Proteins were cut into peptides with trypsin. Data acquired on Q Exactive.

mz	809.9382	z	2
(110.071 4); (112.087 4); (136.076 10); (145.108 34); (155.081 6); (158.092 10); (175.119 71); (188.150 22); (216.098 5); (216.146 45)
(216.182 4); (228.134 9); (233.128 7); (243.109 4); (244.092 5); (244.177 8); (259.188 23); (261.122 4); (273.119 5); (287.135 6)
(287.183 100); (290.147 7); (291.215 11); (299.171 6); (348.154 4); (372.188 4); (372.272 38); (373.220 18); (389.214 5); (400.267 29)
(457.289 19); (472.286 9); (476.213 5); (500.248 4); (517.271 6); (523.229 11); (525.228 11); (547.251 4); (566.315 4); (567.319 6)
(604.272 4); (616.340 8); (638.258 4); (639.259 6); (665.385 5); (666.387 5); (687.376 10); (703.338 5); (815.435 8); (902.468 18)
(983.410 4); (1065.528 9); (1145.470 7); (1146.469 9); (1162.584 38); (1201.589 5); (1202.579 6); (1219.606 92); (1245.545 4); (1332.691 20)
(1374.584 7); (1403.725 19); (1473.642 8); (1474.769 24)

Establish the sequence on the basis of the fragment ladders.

Given a precursor m/z of 809.9382 and a charge of 2+, the neutral mass equals 1617.862 Da.

The y ladder begins at 19.018 (water plus a proton) and is read from the C-terminus:
y1 175.119: +156.101 = R
y2 290.147: +115.028 = D
y3 389.214: +99.067 = V
y4 517.271: +128.057 = Q
y5 616.340: +99.069 = V
y6 687.376: +71.036 = A
y7 815.435: +128.059 = Q
y8 902.468: +87.033 = S
y9 1065.528: +163.060 = Y
y10 1162.584: +97.056 = P
y11 1219.606: +57.022 = G
y12 1332.691: +113.085 = L/I
y13 1403.725: +71.034 = A
From: last y ion; to: whole peptide (MH+); difference: 215.14 = A with the terminal +144.10

b ladder from the N-terminus, baseline proton = 1.007:
b1 216.146: +215.139 = A with the terminal +144.10
b2 287.183: +71.037 = A
b3 400.267: +113.084 = L/I
b4 457.289: +57.022 = G

Peptide match (itraq4)-AAIGPYSQAVQVDR; calc. mass 1617.860 Da. Caveat: nothing in these steps tells L from I.

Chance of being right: 0.99
Annotation:
imm. R-NH3	112.087
imm. Y	136.076
tag ion	145.108
internal GP	155.081
y(1)-NH3	158.092
y(1)	175.119
a(1)	188.150
internal SQ	216.098
b(1)	216.146
internal VQ	228.134
internal PY-CO	233.128
a(2)	259.188
internal PY	261.122
y(2)-NH3	273.119
internal SQA	287.135
b(2)	287.183
y(2)	290.147
internal QAV	299.171
internal PYS	348.154
y(3)-NH3	372.188
a(3)	372.272
y(3)	389.214
b(3)	400.267
b(4)	457.289
internal PYSQ	476.213
y(4)-NH3	500.248
y(4)	517.271
internal PYSQA	547.251
y(5)	616.340
y(6)	687.376
y(7)	815.435
y(8)	902.468
y(9)	1065.528
y(10)	1162.584
y(11)-H2O	1201.589
y(11)-NH3	1202.579
y(11)	1219.606
y(12)	1332.691
y(13)	1403.725